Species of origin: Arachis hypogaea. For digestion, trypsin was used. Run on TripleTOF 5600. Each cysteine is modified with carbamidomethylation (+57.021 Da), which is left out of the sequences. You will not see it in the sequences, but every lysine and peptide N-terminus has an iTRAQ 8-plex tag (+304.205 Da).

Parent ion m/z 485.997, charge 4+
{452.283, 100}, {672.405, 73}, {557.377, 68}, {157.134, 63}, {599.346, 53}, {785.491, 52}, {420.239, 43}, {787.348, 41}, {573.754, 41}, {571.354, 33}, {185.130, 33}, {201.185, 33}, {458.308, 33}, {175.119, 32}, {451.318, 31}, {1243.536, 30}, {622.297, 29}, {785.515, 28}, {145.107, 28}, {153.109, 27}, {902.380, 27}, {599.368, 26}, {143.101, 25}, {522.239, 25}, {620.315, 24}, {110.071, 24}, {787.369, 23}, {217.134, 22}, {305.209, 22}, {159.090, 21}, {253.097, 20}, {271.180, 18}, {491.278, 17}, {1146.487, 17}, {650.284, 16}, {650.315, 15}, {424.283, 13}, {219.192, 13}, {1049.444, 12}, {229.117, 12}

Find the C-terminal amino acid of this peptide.
E, that is, glutamate.

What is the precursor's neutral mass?
1939.959 Da, where the mass equals 4 times (m/z − 1.00728).

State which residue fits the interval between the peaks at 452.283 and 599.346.
The spacing comes out at 147.063. That corresponds to phenylalanine (F), residue mass 147.068.

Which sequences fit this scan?
FFVPPFDHQSMRE
Assignment confidence: 0.99
Runners-up: -

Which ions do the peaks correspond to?
522.24 → y4
650.28 → y5
787.35 → y6
902.38 → y7
1049.44 → y8
1146.49 → y9
573.75 → y9 2+
1243.54 → y10
452.28 → b1
599.35 → b2
424.28 → a1
571.35 → a2
110.07 → H immonium
305.21 → cleaved tag

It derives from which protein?
Iso-Ara h3 (Q0GM57), residues 498 to 510; number of other genes with the same peptide: 2.

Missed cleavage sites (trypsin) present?
Missed cleavage count: 1; located after R12.

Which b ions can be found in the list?
b1 and b2.

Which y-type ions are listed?
y4, y5, y6, y7, y8, y9 and y10.